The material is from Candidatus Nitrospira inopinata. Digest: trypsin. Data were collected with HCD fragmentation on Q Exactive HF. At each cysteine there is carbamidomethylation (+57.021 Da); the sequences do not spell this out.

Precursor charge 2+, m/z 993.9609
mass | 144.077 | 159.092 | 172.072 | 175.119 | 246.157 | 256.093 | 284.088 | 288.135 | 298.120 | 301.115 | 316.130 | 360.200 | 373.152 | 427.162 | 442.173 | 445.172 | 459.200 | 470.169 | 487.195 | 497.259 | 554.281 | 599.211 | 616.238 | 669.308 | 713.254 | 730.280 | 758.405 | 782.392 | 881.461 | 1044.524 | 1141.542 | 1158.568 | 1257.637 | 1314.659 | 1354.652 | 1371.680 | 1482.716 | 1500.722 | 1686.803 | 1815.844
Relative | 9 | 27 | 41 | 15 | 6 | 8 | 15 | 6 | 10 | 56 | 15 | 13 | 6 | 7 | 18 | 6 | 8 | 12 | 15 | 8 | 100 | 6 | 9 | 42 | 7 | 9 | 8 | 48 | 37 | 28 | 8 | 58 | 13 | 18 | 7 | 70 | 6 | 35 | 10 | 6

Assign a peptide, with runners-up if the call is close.
  [Carbamyl]-QEWEGGVNYVIDGHNAR: high, 85%
  other: very low, 15%

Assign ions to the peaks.
554.28 = y5+ | 1371.68 = y13+ | 1158.57 = y10+ | 301.12 = b2+ | 782.39 = y7+ | 669.31 = y6+ | 172.07 = b1+ | 881.46 = y8+ | 1500.72 = y14+ | 1044.52 = y9+ | 159.09 = imm. W | 1314.66 = y12+ | 316.13 = internal EW | 487.20 = b3+ | 175.12 = y1+ | 284.09 = b2-NH3+ | 1257.64 = y11+ | 360.20 = y3+ | 470.17 = b3-NH3+ | 1686.80 = y15+ | 298.12 = internal EW-H2O | 616.24 = b4+ | 730.28 = b6+ | 144.08 = a1+ | 459.20 = a3+ | 497.26 = y4+ | 1141.54 = y10-NH3+ | 1354.65 = y13-NH3+ | 427.16 = internal EWE-H2O | 713.25 = b6-NH3+ | 246.16 = y2+ | 1482.72 = y14-H2O+ | 445.17 = internal EWE | 1815.84 = y16+ | 599.21 = b4-NH3+ | 373.15 = internal WEG | 288.14 = internal EW-CO

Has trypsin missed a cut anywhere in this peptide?
Zero.

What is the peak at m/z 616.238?
Ion: b4+. m/z: 616.238. Corresponds to the first 4 residues (QEWE), charge 1+.